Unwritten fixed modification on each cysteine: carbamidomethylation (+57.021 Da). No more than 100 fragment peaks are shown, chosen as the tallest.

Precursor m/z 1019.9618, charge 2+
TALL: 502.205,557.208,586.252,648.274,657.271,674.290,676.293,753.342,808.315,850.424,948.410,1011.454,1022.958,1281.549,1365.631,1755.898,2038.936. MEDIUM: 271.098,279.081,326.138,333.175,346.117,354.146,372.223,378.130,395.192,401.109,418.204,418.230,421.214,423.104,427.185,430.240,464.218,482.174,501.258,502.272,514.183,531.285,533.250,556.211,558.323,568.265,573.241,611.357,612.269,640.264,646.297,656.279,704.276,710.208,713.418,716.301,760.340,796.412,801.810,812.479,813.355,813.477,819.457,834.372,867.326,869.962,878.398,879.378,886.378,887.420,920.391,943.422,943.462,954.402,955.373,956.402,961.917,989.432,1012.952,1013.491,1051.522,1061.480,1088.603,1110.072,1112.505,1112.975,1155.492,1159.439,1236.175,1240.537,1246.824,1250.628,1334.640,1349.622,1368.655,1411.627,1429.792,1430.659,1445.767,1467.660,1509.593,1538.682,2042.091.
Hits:
1. VGQGCATPLSLFCDDGDVK, probability 99%
PTMs: only the fixed ones; Calculated mass: 2037.9136 Da; Precursor mass error: -2.2 ppm; Matched intensity: 31%; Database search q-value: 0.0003; Measured neutral mass: 2037.909 Da
Interpreted peaks:
418.23  y4
533.25  y5
648.27  y6
808.32  y7
955.37  y8
1155.49  y10
1365.63  y12
502.21  b5
573.24  b6
674.29  b7
760.34  y14-H2O^2+
961.92  y18-NH3^2+
556.21  b6-NH3
656.28  b7-H2O
657.27  b7-NH3
753.34  b8-H2O
646.30  a7
1011.45  prec-NH3^2+
346.12  int QGC
558.32  int PLSLF

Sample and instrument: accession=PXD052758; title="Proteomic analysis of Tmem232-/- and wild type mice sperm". Species sampled: Mus musculus. Experimental condition: material: sperm from caudal epididymis; time: 8 weeks old; multiplexed genotypes: Tmem232 knockout and wild type. The proteins underwent trypsin digestion. Data acquired on timsTOF Pro. Fragments with a clear isotope pattern were recalculated as singly charged ions.